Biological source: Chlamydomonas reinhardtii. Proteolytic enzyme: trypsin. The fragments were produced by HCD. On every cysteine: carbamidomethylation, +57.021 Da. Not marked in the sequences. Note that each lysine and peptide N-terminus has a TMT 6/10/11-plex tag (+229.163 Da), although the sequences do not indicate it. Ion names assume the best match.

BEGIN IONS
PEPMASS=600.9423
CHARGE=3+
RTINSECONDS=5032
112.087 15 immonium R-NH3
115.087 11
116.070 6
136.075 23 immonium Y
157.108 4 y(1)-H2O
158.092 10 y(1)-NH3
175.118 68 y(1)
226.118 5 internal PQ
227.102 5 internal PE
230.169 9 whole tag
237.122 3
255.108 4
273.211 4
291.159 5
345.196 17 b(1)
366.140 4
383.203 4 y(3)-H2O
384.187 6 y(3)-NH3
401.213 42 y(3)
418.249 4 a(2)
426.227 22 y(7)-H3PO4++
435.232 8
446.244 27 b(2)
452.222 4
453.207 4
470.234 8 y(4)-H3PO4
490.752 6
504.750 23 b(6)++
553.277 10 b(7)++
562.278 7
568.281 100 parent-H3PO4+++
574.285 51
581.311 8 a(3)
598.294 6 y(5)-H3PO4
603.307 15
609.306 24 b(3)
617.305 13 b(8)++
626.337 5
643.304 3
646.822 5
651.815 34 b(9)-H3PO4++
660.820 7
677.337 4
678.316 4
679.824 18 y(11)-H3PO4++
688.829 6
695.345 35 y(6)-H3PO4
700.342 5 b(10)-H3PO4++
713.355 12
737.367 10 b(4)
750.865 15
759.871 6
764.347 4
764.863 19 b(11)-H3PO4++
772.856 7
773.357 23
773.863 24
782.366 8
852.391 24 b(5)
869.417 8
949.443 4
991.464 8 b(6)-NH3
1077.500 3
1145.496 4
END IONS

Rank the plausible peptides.
DTYQDRPQS[+79.9663]PER [99%]

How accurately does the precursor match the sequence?
The calculated value is m/z 600.9420, and the resulting error is +0.5 ppm.